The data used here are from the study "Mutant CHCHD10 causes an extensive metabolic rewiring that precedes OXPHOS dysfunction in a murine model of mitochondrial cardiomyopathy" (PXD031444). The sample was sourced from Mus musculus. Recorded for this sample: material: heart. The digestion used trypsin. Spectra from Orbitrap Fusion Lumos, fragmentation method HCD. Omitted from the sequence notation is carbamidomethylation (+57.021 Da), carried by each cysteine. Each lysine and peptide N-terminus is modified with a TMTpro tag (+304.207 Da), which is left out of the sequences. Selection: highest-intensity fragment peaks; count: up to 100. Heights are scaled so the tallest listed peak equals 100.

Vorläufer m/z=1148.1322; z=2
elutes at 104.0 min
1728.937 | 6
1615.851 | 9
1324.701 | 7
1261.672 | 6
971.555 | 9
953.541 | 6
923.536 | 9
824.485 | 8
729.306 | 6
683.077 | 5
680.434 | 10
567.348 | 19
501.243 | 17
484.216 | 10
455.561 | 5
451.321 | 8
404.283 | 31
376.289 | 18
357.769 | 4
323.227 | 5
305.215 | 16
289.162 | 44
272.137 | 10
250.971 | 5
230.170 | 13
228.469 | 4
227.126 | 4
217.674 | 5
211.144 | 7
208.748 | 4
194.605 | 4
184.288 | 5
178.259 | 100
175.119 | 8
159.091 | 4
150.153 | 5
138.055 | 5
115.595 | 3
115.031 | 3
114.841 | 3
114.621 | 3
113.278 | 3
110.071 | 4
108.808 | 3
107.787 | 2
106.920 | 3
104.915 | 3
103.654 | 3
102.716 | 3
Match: VYIGSFWSQPLLVPDNR
Estimated confidence: secure, 99%
Modified residues: only the fixed ones | Formula: C102[13C]7H164N24[15N]2O28 | Calculated monoisotopic mass: 2294.2384 Da | Precursor error: +5.0 ppm | Share of listed intensity explained: 52% | Bond coverage: 9 of 16 | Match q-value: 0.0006 | Source protein: EH domain-containing protein 2 (Ehd2, Q8BH64) | Organism: Mus musculus | Measured neutral mass: 2294.250 Da | Residues whose order the peaks leave open: G4-S5, W7-Q9, P10-V13, P14-D15
Peak identities: {"175.119": "y1", "289.162": "y2", "501.243": "y4", "923.536": "y8", "1324.701": "y11", "1615.851": "y14", "1728.937": "y15", "404.283": "b1", "567.348": "b2", "680.434": "b3", "824.485": "b5", "971.555": "b6", "272.137": "y2-NH3", "484.216": "y4-NH3", "953.541": "b6-H2O", "376.289": "a1", "211.144": "int PL", "159.091": "imm(W)", "305.215": "whole tag"}